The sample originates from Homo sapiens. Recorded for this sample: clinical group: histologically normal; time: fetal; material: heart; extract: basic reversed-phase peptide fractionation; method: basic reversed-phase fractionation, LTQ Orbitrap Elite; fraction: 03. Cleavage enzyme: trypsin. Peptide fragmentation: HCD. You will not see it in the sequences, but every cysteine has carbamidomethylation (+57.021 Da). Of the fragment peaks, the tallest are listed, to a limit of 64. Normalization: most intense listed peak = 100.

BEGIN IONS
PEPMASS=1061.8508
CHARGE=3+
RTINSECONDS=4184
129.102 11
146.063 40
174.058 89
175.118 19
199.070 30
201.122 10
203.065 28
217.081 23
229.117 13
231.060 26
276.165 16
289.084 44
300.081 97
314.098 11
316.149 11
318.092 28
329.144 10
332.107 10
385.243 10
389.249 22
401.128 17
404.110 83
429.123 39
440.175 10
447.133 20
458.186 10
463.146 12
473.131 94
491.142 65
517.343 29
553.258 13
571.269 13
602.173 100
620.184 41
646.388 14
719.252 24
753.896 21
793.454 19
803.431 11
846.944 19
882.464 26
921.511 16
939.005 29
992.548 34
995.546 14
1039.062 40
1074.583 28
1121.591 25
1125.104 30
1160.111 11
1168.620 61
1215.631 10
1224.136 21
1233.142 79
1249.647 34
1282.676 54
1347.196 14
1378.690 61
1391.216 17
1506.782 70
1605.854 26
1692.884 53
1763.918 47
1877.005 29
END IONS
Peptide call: [Acetyl]-MDDSEVESTASILASVKEQEAQFEKLTR (0.99)
Modifications: acetylation on the N-terminus
Calculated mass: 3182.5289 Da
Precursor mass error: +0.5 ppm
Source protein: Catenin delta-1 (CTNND1, O60716)
Species: Homo sapiens
Observed mass: 3182.531 Da
Assignments: 146.063: a1, 174.058: b1, 175.118: y1, 199.070: internal-SE-18, 201.122: internal-SI, 203.065: internal-DS, 217.081: internal-SE, 229.117: internal-EV, 231.060: internal-DD, 276.165: y2, 289.084: b2, 300.081: internal-DDS-18, 314.098: internal-DSE-18, 316.149: internal-SEV, 318.092: internal-DDS, 329.144: internal-QEA, 332.107: internal-DSE, 385.243: internal-ASIL, 389.249: y3, 404.110: b3, 447.133: internal-DDSE, 458.186: internal-EQEA, 463.146: a4, 473.131: b4-18, 491.142: b4, 517.343: y4, 602.173: b5-18, 620.184: b5, 646.388: y5, 719.252: b6, 753.896: y12^2+, 793.454: y6, 803.431: y13^2+, 846.944: y14^2+, 882.464: y15^2+, 921.511: y7, 939.005: y16^2+, 992.548: y8, 995.546: y17^2+, 1039.062: y18^2+, 1074.583: y19^2+, 1121.591: y9, 1125.104: y20^2+, 1160.111: y21-17^2+, 1168.620: y21^2+, 1224.136: y22-18^2+, 1233.142: y22^2+, 1249.647: y10, 1282.676: y23^2+, 1347.196: y24^2+, 1378.690: y11, 1506.782: y12, 1605.854: y13, 1692.884: y14, 1763.918: y15, 1877.005: y16